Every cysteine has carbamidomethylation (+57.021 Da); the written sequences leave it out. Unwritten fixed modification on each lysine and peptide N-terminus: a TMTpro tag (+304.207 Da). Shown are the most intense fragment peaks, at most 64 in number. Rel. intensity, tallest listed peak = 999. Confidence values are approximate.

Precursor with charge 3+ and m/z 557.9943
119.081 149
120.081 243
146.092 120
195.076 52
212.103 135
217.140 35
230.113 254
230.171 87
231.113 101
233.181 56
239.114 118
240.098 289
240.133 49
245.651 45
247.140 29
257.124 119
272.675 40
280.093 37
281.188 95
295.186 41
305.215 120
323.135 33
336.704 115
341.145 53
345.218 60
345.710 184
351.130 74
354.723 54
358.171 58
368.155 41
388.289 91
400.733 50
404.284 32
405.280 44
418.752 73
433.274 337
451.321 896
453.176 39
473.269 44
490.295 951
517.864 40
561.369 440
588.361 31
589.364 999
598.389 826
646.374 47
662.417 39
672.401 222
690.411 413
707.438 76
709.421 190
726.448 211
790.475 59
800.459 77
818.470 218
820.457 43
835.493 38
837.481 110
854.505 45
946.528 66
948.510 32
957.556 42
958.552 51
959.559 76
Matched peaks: y1 = 451.321, y2 = 598.389, y3 = 726.448, y4 = 854.505, b1 = 433.274, b2 = 490.295, b3 = 589.364, b4 = 690.411, b5 = 818.470, b6 = 946.528, y3-NH3 = 709.421, y4-NH3 = 837.481, b2-NH3 = 473.269, b4-H2O = 672.401, b5-H2O = 800.459, a1 = 405.280, a3 = 561.369, a4 = 662.417, a5 = 790.475, int. TQ-H2O = 212.103, int. TQ = 230.113, int. QQ = 257.124, int. TQQ = 358.171, Imm-F = 120.081, cleaved tag = 305.215
First choice: QGVTQQQFK (almost certain)
PTMs: only the fixed ones; Mass error: +0.6 ppm; Share of listed intensity explained: 72%; Bonds covered: 8 of 8; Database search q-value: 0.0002; Protein match: Proteasome activator complex subunit 4 (PSME4, Q14997); Residues: 1017-1025; Order not fixed by the main ion series: none

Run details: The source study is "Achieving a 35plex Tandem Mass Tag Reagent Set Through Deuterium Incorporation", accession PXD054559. Species of origin: Homo sapiens. The sample: material: cells. The digest was prepared with trypsin. Method used for fragmentation: HCD.